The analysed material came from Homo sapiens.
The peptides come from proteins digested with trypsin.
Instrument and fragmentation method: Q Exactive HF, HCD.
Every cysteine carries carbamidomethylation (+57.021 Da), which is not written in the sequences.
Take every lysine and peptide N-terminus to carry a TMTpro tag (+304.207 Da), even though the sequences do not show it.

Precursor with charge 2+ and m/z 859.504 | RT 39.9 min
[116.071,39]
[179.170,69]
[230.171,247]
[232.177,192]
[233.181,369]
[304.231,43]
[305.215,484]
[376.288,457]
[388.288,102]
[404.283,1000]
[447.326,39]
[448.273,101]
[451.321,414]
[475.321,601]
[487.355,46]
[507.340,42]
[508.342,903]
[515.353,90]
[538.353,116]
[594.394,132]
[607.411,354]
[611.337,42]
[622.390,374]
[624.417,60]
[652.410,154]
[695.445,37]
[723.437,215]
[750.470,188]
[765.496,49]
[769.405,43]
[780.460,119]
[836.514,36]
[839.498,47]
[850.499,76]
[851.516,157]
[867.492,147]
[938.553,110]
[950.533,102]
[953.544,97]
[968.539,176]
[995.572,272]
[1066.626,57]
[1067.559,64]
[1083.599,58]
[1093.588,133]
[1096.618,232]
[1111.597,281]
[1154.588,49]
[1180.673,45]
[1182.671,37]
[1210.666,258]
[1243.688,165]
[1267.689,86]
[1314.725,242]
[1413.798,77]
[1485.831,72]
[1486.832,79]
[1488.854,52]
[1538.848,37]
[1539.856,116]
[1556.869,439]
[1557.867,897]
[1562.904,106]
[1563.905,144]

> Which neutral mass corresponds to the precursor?
1716.993 Da; that is (m/z − 1.00728) times 2.

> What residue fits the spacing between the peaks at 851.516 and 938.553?
For a gap of 87.037, the match is serine (S), with residue mass 87.032.

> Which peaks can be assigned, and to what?
451.321 → y1 +K
508.342 → y2 +G
607.411 → y3 +V
750.470 → y4 +E(+14.02)
851.516 → y5 +T
938.553 → y6 +S
995.572 → y7 +G
1096.618 → y8 +T
1243.688 → y9 +F
1314.725 → y10 +A
404.283 → b1 +V
475.321 → b2 +A
622.390 → b3 +F
723.437 → b4 +T
780.460 → b5 +G
867.492 → b6 +S
968.539 → b7 +T
1111.597 → b8 +E(+14.02)
1210.666 → b9 +V
1267.689 → b10 +G
950.533 → b7-18
1093.588 → b8-18
376.288 → a1
447.326 → a2
594.394 → a3
695.445 → a4
839.498 → a6
1083.599 → a8
1182.671 → a9
850.499 → precursor-18^2
305.215 → cleaved tag

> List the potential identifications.
1. VAFTGSTE(+14.02)VGK	fairly confident, 90%

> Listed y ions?
y1, y2, y3, y4, y5, y6, y7, y8, y9 and y10.

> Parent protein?
Aldehyde dehydrogenase 1A1 (ALDH1A1, P00352), residues 242 to 252.

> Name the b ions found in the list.
b1, b2, b3, b4, b5, b6, b7, b8, b9 and b10.

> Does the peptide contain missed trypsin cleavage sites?
None.